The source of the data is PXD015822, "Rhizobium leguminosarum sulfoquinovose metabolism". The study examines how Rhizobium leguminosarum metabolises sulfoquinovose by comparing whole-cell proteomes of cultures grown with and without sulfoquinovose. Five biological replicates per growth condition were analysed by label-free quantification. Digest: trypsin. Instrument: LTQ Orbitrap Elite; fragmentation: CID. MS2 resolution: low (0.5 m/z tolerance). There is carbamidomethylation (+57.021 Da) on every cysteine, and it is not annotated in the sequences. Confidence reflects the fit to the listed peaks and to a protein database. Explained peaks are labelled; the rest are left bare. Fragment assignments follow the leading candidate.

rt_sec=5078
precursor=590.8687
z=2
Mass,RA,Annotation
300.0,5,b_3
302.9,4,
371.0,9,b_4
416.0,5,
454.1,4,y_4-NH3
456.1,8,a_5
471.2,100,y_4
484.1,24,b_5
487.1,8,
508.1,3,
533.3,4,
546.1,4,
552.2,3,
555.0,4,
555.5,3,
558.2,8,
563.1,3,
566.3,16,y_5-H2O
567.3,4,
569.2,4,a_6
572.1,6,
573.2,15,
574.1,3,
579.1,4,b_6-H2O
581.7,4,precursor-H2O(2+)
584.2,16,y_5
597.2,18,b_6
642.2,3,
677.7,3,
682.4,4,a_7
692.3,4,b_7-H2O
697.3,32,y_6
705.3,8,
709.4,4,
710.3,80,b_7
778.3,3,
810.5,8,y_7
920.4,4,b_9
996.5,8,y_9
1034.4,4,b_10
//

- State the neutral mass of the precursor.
  1179.723 Da [(m/z − 1.00728) × 2].

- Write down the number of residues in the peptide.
  11 amino acid residues.

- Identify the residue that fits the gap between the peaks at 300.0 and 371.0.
  For a gap of 71.0, the match is alanine (A), with residue mass 71.0.

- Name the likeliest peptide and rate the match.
  1. ALDALLLPINK, 0.99

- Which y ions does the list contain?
  y4, y5, y6, y7 and y9.

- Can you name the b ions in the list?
  b3, b4, b5, b6, b7, b9 and b10.

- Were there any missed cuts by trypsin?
  None present.

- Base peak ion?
  The peak at m/z 471.2 is assigned to y_4, which represents the last 4 residues (PINK), charge 1+.